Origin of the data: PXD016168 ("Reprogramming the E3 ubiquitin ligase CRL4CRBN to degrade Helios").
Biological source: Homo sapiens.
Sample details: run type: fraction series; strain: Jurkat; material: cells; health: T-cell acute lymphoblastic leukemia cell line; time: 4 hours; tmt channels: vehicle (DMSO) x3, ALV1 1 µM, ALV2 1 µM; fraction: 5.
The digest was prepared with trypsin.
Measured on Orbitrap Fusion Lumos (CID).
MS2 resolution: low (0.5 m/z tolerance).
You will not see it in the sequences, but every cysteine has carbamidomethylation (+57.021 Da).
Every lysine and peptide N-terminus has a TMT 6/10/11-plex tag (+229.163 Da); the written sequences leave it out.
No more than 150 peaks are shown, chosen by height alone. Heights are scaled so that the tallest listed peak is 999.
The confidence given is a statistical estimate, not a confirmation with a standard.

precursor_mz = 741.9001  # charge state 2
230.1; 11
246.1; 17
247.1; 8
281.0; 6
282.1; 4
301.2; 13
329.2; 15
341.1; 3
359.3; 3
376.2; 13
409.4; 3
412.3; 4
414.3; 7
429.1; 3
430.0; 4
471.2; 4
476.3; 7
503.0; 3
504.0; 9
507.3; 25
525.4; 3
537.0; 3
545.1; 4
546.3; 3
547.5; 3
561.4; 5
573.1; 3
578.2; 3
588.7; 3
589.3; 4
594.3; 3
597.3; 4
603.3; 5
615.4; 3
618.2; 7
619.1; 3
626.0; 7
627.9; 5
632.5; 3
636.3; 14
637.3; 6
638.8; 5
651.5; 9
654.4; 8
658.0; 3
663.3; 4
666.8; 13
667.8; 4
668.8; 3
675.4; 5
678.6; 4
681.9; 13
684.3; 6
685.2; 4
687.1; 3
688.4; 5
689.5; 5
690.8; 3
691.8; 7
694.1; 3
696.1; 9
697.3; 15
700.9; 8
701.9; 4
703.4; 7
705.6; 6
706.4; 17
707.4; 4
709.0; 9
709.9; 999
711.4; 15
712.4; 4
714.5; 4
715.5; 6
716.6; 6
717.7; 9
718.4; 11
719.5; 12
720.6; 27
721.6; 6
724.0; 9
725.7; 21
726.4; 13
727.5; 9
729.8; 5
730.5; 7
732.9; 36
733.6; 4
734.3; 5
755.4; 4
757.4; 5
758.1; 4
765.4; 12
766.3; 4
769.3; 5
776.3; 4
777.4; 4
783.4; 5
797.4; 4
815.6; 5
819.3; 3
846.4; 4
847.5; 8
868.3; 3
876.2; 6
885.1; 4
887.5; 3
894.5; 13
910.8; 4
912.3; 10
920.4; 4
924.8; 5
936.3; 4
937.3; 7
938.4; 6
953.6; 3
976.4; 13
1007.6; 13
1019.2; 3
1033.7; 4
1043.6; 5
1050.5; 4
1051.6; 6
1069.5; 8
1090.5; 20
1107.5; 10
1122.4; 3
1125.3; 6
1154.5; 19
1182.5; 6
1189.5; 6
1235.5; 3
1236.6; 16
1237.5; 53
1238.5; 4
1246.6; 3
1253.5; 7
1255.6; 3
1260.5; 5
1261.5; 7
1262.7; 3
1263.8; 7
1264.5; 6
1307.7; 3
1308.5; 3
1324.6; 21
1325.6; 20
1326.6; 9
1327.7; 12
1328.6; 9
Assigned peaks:
732.9: prec-18^2+
507.3: y2
1090.5: b7-17
Match: VM[+15.9949]IEEEMK (prob. 0.90)
Calculated monoisotopic mass: 1481.7875 Da; Precursor mass error: -1.3 ppm; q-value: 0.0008; From protein: MRG/MORF4L-binding protein (MRGBP, Q9NV56); Protein positions: 120-127; Species: Homo sapiens; Precursor neutral mass: 1481.786 Da; Order not fixed by the main ion series: V1-E6, M7-K8